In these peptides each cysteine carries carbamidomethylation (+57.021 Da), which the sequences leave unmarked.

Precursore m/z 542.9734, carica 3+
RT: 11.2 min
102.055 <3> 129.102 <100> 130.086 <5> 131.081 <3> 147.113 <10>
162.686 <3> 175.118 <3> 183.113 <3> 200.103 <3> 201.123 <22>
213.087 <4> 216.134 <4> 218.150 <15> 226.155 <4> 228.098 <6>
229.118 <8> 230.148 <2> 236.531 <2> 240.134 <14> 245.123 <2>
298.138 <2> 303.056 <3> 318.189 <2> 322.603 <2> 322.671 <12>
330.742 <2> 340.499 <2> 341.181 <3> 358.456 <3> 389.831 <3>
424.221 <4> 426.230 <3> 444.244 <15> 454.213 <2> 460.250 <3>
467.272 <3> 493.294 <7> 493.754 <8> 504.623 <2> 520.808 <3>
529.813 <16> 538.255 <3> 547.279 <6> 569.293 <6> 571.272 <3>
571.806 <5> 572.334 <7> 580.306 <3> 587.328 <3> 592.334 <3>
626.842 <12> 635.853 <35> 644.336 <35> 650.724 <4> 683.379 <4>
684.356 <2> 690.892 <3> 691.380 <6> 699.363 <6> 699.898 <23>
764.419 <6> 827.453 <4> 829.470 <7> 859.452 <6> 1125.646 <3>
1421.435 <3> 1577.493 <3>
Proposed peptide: VEKPDTKEKKPEAK (almost certain)
Theoretical neutral mass: 1625.8988 Da; Error: -0.3 ppm; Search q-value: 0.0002
Identified fragments: immonium E (102.055) | y1-H2O (129.102) | y1-NH3 (130.086) | y1 (147.113) | a2 (201.123) | internal-PD (213.087) | y2 (218.150) | internal-KP (226.155) | b2 (229.118) | internal-TK (230.148) | internal-PEA (298.138) | internal-KPD (341.181) | y4-H2O (426.230) | y4 (444.244) | y9-H2O++ (520.808) | y9++ (529.813) | b5 (569.293) | internal-PDTKE (571.272) | y5 (572.334) | y10++ (587.328) | b10++ (592.334) | y11-H2O++ (626.842) | y11++ (635.853) | y12-H2O++ (690.892) | y12-NH3++ (691.380) | internal-PDTKEK (699.363) | y12++ (699.898) | y13++ (764.419) | y7 (829.470)

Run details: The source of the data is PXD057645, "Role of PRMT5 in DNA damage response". Sample organism: Homo sapiens. Digestion enzyme: trypsin. Spectra were recorded on Orbitrap Exploris 240 using HCD fragmentation.